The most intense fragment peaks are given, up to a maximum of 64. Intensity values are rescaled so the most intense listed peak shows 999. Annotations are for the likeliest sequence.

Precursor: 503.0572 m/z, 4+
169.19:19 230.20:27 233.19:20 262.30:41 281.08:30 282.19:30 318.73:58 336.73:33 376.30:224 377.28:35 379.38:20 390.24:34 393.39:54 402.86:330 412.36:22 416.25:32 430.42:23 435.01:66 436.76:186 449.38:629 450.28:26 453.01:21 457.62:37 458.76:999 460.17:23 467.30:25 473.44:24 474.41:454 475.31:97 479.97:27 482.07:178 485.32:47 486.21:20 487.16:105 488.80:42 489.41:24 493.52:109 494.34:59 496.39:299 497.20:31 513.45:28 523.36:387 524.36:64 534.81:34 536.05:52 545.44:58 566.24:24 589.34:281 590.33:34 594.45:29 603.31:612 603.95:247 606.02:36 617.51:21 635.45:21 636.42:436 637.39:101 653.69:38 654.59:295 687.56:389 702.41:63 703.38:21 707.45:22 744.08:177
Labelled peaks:
y1+	376.30
y1+ M+1	377.28
b8+++ or y5++	402.86
y9+++	436.76
b10+++	458.76
y10+++	474.41
b11+++	496.39
y2+	523.36
y2+ M+1	524.36
b7++	534.81
b3+	589.34
b3+ M+1	590.33
b8++	603.31
y8++	606.02
y3+	636.42
y3+ M+1	637.39
y9++	654.59
b10++	687.56
b4+	702.41
b4+ M+1	703.38
y4+	707.45
b11++	744.08
Call: (tmt)-MVELPLRHPALFK(tmt)
Reliability: 99%
Formula: C89[13C]8H159N21[15N]2O20S
Precursor error: -3.2 ppm
Intensity explained: 68%
Backbone bonds with an ion: 9 of 12
Source protein: Transitional endoplasmic reticulum ATPase (Vcp, P46462)
Residues: 219-231
Neutral mass: 2008.200 Da
Peptide ends: one end was not made by the enzyme
Residues the ladder does not order: M1-E3, L6-R7

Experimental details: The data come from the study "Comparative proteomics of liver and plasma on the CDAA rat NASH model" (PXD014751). The sample is from Rattus norvegicus. Sample conditions: strain: Han Wistar (RjHan:WI); time: 12 weeks on diet; diet: CDAA and CSAA animals mixed in one TMT plex. The protease here was trypsin. The peptide ions were fragmented by CID; the mass spectrometer was Orbitrap Fusion Lumos. Fragment tolerance: 0.5 m/z.